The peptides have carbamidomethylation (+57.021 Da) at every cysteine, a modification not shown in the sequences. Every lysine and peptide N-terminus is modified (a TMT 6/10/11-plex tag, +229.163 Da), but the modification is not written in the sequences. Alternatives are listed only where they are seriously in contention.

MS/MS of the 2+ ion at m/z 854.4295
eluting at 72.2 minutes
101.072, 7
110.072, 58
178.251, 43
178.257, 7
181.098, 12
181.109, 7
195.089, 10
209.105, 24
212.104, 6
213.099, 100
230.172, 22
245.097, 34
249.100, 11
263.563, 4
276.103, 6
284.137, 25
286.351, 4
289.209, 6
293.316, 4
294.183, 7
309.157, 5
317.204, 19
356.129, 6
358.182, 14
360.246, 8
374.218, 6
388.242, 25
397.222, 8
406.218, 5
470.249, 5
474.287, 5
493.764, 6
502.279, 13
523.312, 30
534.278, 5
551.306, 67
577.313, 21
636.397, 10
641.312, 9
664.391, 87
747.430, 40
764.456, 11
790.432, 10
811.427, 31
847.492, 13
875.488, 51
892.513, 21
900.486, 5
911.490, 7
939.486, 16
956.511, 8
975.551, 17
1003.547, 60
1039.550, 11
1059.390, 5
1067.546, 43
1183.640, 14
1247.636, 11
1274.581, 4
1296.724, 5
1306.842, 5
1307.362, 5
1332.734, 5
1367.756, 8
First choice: SAYLM[+15.9949]QQPM[+15.9949]LAHG, 99%
Modifications: oxidation on M5 and oxidation on M9
Calculated mass: 1706.8323 Da
Mass error: +7.1 ppm
Source protein: Uncharacterized protein (Dhaf_4204, B8FTW9)
Position in protein: 87-99
Precursor neutral mass: 1706.844 Da
Fragment matches: 213.099: y2; 664.391: b4; 551.306: b3; 1003.547: b7-CH4SO; 110.072: immonium H; 875.488: b6-CH4SO; 1067.546: b7; 747.430: b5-CH4SO; 245.097: internal-PM[+15.9949]; 811.427: b5; 523.312: a3; 284.137: y3; 388.242: b2; 209.105: internal-AH; 230.172: cleaved tag; 577.313: y6-CH4SO; 317.204: b1; 939.486: b6; 358.182: internal-PM[+15.9949]L; 1039.550: a7; 1247.636: b9-CH4SO; 195.089: y2-H2O; 636.397: a4; 641.312: y6; 397.222: y4; 360.246: a2; 101.072: immonium Q; 181.109: internal-AH-CO; 911.490: a6; 289.209: a1; 276.103: internal-M[+15.9949]Q

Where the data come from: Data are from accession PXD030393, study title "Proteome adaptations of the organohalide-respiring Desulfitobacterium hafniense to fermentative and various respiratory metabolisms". The sample was obtained from Desulfitobacterium hafniense DCB-2. The sample: strain: DCB-2; material: cells; extract: OFF-Gel peptide fraction; fraction: 10. Enzymatic digestion was performed using trypsin. These are HCD spectra acquired on Orbitrap Fusion Lumos.